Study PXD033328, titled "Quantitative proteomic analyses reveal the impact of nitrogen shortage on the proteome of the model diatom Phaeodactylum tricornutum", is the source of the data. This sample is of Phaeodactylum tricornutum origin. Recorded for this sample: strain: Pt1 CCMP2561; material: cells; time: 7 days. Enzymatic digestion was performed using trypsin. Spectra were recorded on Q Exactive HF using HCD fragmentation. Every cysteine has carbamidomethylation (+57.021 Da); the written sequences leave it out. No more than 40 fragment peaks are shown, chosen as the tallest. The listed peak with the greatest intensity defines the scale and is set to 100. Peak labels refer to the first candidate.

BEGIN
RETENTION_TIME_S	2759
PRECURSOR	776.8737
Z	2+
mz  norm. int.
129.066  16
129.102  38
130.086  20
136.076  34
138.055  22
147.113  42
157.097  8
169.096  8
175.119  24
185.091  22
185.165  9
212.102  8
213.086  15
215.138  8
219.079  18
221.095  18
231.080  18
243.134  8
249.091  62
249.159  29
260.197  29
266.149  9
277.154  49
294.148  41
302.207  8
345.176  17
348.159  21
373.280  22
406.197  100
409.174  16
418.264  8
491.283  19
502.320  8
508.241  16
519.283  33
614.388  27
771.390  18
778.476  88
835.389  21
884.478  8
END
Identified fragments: {"129.102": "y1-H2O", "130.086": "y1-NH3", "147.113": "y1", "185.091": "b2-CH4SO", "221.095": "a2", "231.080": "b2-H2O", "249.091": "b2", "294.148": "y2", "345.176": "y3-CH4SO", "348.159": "b3", "409.174": "y3", "508.241": "y4", "835.389": "y7", "884.478": "y8-CH4SO"}
Peptide: M[Oxidation]TVEQLAQQVDM[Oxidation]K
Match confidence: confident
Alternatives: nothing close
Modifications: oxidation on M1 and oxidation on M12 | Precursor error: +3.6 ppm | Matched intensity: 37% | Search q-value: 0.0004 | Organism: Phaeodactylum tricornutum | Measured neutral mass: 1551.733 Da | Order not fixed by the main ion series: M1-T2, E4-L6, A7-Q9